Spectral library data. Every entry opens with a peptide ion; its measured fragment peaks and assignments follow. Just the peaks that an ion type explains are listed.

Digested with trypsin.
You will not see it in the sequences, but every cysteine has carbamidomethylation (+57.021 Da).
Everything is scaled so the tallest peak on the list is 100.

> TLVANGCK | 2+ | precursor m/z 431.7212
'213.158': 3 = int. LV
'307.139': 4 = y2
'364.158': 15 = y3
'381.199': 2 = y7++
'461.177': 10 = y4-NH3
'478.203': 27 = y4
'532.210': 9 = y5-NH3
'549.238': 62 = y5
'631.281': 6 = y6-NH3
'648.305': 100 = y6
'761.393': 8 = y7
Certainty: 0.99

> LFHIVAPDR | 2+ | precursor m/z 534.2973
'233.157': 3 = a2
'251.149': 4 = int. HI
'261.154': 4 = b2
'370.167': 6 = y3-NH3
'370.218': 2 = a3
'380.203': 9 = b3-H2O
'387.195': 3 = y3
'398.211': 63 = b3
'458.230': 28 = y4
'483.302': 5 = a4
'511.294': 21 = b4
'557.296': 100 = y5
'582.367': 9 = a5
'610.361': 10 = b5
'670.380': 70 = y6
'681.398': 6 = b6
'807.438': 94 = y7
'954.500': 29 = y8
'1067.586': 53 = precursor
Certainty: 0.99

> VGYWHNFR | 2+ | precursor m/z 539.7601
'252.104': 4 = int. HN
'320.153': 4 = b3
'322.190': 5 = y2
'380.181': 11 = y5++
'419.196': 4 = y3-NH3
'436.223': 13 = y3
'453.203': 4 = y6-NH3++
'461.714': 9 = y6++
'506.243': 4 = b4
'573.283': 100 = y4
'601.247': 2 = int. YWHN
'742.340': 10 = y5-NH3
'759.365': 30 = y5
'922.432': 19 = y6
'979.438': 66 = y7
'1078.509': 96 = precursor
Certainty: 0.99